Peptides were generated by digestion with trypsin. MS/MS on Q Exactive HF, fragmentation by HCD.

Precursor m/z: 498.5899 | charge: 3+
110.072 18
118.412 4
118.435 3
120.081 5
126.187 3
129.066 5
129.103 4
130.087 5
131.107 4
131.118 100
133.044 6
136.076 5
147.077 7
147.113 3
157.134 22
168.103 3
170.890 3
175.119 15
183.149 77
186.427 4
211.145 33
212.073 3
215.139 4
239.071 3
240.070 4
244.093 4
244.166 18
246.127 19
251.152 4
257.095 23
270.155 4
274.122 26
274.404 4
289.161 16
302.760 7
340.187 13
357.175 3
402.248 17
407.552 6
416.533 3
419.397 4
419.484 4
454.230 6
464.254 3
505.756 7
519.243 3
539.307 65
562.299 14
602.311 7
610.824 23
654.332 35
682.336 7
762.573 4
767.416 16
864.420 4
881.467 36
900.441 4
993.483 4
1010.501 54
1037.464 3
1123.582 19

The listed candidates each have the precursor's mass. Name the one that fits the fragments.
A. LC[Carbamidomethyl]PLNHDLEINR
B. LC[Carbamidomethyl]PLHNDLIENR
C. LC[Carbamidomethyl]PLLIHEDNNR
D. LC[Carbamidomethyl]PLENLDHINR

D - LC[Carbamidomethyl]PLENLDHINR. Matched b and y ions per candidate: 9 for A, 8 for B, 8 for C and 14 for D.

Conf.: confident, 99%
Assignments:
ion	m/z
H immonium	110.07
C(cam) immonium	133.04
y1	175.12
int. PL-CO	183.15
int. PL	211.15
int. EN	244.09
a2	246.13
int. HI	251.15
y4^2+	270.16
b2	274.12
y2	289.16
int. PLE	340.19
int. LEN	357.18
y3	402.25
y10^3+	407.55
int. PLEN	454.23
y8^2+	505.76
y4	539.31
y9^2+	562.30
y10-NH3^2+	602.31
y10^2+	610.82
y5	654.33
y11-NH3^2+	682.34
y6	767.42
y7-NH3	864.42
y7	881.47
y8-NH3	993.48
y8	1010.50
y9	1123.58